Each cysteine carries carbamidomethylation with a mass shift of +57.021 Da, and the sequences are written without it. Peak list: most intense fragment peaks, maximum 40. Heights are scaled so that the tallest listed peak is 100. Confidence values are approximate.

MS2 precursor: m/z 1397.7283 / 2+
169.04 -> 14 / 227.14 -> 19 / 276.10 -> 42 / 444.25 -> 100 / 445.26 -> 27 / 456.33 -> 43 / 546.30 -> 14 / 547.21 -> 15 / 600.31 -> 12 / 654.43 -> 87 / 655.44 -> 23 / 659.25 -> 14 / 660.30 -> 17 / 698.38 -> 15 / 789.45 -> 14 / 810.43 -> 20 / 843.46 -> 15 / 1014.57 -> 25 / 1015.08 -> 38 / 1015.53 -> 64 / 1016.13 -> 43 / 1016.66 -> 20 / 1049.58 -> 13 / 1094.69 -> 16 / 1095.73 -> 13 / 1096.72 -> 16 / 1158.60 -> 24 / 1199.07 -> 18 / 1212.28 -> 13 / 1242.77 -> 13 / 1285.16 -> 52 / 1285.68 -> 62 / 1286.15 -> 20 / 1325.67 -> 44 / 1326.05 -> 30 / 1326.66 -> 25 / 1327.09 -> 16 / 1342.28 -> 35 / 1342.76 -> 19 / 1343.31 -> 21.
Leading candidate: LLPEGGMPEYHTGQFLTIGVPIPAEK (prob. 90%)
Modifications: none
Chemical formula: C129H200N30O37S
Calculated monoisotopic mass: 2793.4411 Da
Precursor error: +0.3 ppm
Bond coverage: 7 of 25
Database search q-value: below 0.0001
Protein match: Oxidoreductase FAD/NAD(P)-binding domain protein (Nmar_0267, A9A335)
Residues: 24-49
Measured neutral mass: 2793.442 Da
Order not shown by the fragments: P3-M7, P8-T12, G13-I18, G19-V20, P21-I22, P23-A24, E25-K26
Fragment ions: 227.14 (b2) | 276.10 (y2) | 444.25 (y4) | 445.26 (y4 M+1) | 654.43 (y6) | 655.44 (y6 M+1) | 698.38 (b7) | 810.43 (y8) | 1325.67 (b12)

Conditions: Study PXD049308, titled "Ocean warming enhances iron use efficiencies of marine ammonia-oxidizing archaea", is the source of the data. The biological material was derived from Nitrosopumilus maritimus SCM1. Conditions of this sample: strain: SCM1; material: whole cells; medium: trace metal clean medium with 1 mM ammonia. Peptides were produced with trypsin as the protease. Data acquired on Orbitrap Fusion. Fragments were measured at unit resolution, so match them within 0.5 m/z.